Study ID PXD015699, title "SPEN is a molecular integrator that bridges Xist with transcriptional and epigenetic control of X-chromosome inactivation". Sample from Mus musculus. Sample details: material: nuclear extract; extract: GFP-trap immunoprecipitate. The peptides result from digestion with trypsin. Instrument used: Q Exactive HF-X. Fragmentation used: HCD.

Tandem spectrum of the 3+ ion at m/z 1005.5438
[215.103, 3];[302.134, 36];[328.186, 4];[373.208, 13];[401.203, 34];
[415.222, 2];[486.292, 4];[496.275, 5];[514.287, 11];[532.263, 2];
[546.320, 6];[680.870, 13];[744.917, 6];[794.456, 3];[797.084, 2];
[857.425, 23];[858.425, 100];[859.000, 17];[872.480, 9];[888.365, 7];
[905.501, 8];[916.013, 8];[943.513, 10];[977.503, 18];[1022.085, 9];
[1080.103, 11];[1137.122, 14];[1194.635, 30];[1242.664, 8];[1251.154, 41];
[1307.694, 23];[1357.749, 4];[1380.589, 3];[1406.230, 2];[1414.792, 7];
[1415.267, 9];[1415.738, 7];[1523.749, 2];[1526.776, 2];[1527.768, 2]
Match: SVDVILDDDLVDKVKPGDRIQVVGTYR
Confidence: 0.90
Chemical formula: C132H220N36O44
Mass error: +0.4 ppm
Matched intensity: 46%
Backbone bonds with an ion: 13 of 26
Protein match: DNA replication licensing factor MCM3 (Mcm3, P25206)
Position in protein: 216-242
Taxon: Mus musculus
Labelled peaks: 215.103 (internal-VD), 302.134 (b(3)), 328.186 (internal-DVI), 373.208 (a(4)), 401.203 (b(4)), 486.292 (a(5)), 496.275 (b(5)-H2O), 514.287 (b(5)), 546.320 (y(9)^2+), 680.870 (y(12)^2+), 744.917 (y(13)^2+), 794.456 (y(14)^2+), 857.425 (b(8)), 916.013 (y(16)^2+), 943.513 (y(25)^3+), 1022.085 (y(18)^2+), 1137.122 (y(20)^2+), 1194.635 (y(21)^2+), 1242.664 (y(22)-NH3^2+)